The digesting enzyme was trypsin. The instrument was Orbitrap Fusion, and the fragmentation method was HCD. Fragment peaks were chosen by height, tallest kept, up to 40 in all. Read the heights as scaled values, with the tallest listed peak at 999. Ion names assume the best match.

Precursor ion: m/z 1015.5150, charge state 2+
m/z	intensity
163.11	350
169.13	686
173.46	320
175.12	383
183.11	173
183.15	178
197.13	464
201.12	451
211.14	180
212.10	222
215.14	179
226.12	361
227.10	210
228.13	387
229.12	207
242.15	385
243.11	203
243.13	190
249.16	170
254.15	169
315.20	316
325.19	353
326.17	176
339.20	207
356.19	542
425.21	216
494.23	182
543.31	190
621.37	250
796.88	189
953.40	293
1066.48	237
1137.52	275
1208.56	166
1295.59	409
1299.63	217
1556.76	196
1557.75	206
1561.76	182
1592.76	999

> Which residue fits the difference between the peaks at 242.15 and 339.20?
Gap: 97.05 | Match: proline (P) | Residue mass: 97.05

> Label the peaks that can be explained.
y1 +R 175.12, y3 +SY 425.21, y7 953.40, y8 +I 1066.48, y9 +A 1137.52, y10 +A 1208.56, y11 +S 1295.59, y14 +PSL 1592.76, y14^2+ 796.88, b3 +AGI 242.15, b4 +P 339.20

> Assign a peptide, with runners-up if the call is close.
1. AGIPVPSLSAAISYYDSYR, probability 99%